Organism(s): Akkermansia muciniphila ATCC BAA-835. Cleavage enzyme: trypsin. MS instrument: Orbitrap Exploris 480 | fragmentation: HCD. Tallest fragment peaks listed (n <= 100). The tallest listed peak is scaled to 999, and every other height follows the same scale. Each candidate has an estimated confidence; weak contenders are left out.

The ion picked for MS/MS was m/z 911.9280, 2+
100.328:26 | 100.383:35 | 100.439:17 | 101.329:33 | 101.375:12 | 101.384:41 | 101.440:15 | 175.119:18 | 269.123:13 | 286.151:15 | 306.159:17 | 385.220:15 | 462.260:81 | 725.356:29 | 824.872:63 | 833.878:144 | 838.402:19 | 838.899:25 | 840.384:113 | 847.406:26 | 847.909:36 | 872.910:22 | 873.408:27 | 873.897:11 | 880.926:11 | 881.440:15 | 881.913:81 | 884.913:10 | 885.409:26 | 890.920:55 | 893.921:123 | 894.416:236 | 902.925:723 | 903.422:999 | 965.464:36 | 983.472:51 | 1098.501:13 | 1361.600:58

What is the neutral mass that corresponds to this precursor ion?
The m/z less the proton mass (1.00728), all multiplied by 2, is 1821.841 Da.

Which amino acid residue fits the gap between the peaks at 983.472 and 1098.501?
Gap 115.029: aspartate (D), residue mass 115.027.

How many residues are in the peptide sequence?
It contains 15 residues.

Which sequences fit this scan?
ERVPNEDYSVGDRMR (prob. 0.99)

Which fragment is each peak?
175.119 is y1, 306.159 is y2, 462.260 is y3, 983.472 is y8, 1098.501 is y9, 847.406 is y14(2+), 286.151 is b2, 385.220 is b3, 725.356 is b6, 840.384 is b7, 1361.600 is b12, 824.872 is b14(2+), 965.464 is y8-18, 838.402 is y14-18(2+), 838.899 is y14-17(2+), 269.123 is b2-17, 902.925 is precursor-18(2+), 903.422 is precursor-17(2+), 847.909 is y14(2+) 13C

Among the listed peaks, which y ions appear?
y1, y2, y3, y8, y9 and y14.